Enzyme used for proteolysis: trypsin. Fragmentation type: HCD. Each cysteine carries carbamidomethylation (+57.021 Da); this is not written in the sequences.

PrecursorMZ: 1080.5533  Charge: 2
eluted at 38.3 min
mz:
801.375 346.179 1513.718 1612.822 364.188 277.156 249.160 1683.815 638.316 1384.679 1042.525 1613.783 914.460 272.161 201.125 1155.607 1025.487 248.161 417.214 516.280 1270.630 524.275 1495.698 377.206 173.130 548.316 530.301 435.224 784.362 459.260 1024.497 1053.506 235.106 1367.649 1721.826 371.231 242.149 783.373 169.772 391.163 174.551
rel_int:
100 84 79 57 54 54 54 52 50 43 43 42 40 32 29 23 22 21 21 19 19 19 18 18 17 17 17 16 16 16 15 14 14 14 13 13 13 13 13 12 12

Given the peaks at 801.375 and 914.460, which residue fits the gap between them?
Gap: 113.085 | Match: leucine or isoleucine (L/I) | Residue mass: 113.084

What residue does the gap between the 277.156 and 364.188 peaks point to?
Between the peaks lies a gap of 87.032, matching serine (S), for which the residue mass is 87.032.

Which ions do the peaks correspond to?
internal LS-CO 173.130
internal LS 201.125
internal IQ 242.149
y2 248.161
a2 249.160
internal SIA 272.161
b2 277.156
b3-H2O 346.179
b3 364.188
internal SIAV 371.231
y3 377.206
internal NFE 391.163
b4-H2O 459.260
y4 524.275
b5-H2O 530.301
b5 548.316
y5 638.316
y6-H2O 783.373
y6-NH3 784.362
y6 801.375
y7 914.460
y8-H2O 1024.497
y8-NH3 1025.487
y8 1042.525
y9 1155.607
y10 1270.630
y11-NH3 1367.649
y11 1384.679
y12-H2O 1495.698
y12 1513.718
y14 1683.815

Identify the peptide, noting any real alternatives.
YLSIAVENDIQIYNFETK
P(correct): 0.99

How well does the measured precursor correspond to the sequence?
The expected m/z is 1080.5466, making the error +6.2 ppm.

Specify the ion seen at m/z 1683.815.
That peak, m/z 1683.815, is y14: the last 14 residues (AVENDIQIYNFETK), charge 1+.

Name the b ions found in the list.
b2, b3 and b5.

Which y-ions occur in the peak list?
y2, y3, y4, y5, y6, y7, y8, y9, y10, y11, y12 and y14.